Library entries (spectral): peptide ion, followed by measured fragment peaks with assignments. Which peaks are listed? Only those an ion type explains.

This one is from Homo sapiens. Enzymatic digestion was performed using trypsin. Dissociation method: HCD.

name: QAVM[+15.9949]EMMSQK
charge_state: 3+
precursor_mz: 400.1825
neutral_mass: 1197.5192
mass_to_charge: [129.103,130.087,147.113,200.105,216.099,257.162,258.146,275.173,277.086,281.163,282.148,299.173,362.205,376.154,428.199,429.185,446.208,475.236,493.246,557.242,558.229,575.251,624.287]
rel: [54.2,20.8,31.9,4.8,15.2,7.9,22.0,14.3,21.6,7.6,6.2,23.7,64.3,15.1,8.1,21.0,7.7,15.2,100.0,29.8,16.3,40.5,17.1]
assignment: ["y1-H2O","y1-NH3","y1","b2","internal SQ","y2-H2O","y2-NH3","y2","internal M[+15.9949]E","b3-H2O","b3-NH3","b3","y3","internal VM[+15.9949]E","b4-H2O","b4-NH3","b4","y4-H2O","y4","b5-H2O","b5-NH3","b5","y5"]
Confidence: 99%

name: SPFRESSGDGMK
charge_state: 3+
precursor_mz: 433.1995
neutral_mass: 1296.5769
mass_to_charge: [102.055,104.053,120.081,129.102,130.086,147.113,157.097,185.092,260.142,335.175,404.188,450.199,483.722,507.224,548.247,557.253,605.780,1020.434]
rel: [11.2,28.9,25.5,100.0,42.7,53.4,34.7,13.0,3.7,30.6,51.5,3.7,7.7,12.9,10.4,92.6,28.7,3.6]
assignment: ["immonium E","immonium M","immonium F","y1-H2O","y1-NH3","y1","a2","b2","y2-H2O","y3","y11^3","y4","y9^2","y5","y10-H2O^2","y10^2","y11^2","b10"]
Confidence: 99%

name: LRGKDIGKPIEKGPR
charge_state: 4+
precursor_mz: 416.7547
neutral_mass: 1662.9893
mass_to_charge: [102.055,165.100,175.119,183.149,186.124,211.144,220.634,228.158,229.148,253.166,270.192,272.172,276.666,284.664,285.672,312.166,329.193,340.185,342.214,365.561,389.732,398.738,412.253,412.501,434.772,445.942,455.309,457.288,462.785,482.290,483.299,491.296,539.841,547.839,552.325,568.321,570.336,586.331,604.362,605.355,699.415,740.442,796.468,868.536]
rel: [5.9,6.2,22.5,30.1,42.9,12.6,14.4,7.0,14.0,14.2,9.9,19.5,21.1,11.3,49.0,5.7,100.0,7.8,13.7,27.1,5.8,83.6,23.2,34.1,32.9,10.7,25.5,53.6,7.1,5.1,9.3,62.8,13.7,15.2,5.7,5.0,63.6,34.7,19.0,9.4,7.4,8.0,50.2,8.7]
assignment: ["immonium E","y3^2","y1","internal PI-CO","internal GK","internal PI","y4-NH3^2","b4^2","y4^2","b2-NH3","b2","y2","b5-H2O^2","y5-H2O^2","b5^2","y3-NH3","y3","internal PIE","b6^2","y10^3","y7-H2O^2","y7^2","parent-H2O^4","parent-NH3^4","b8^2","b12^3","b4","y4","y8^2","y9-H2O^2","b9^2","y9^2","b10^2","y10^2","b5-H2O","y5-H2O","b5","y5","b11^2","y11^2","y6","b7","y7","b8"]
Confidence: 99%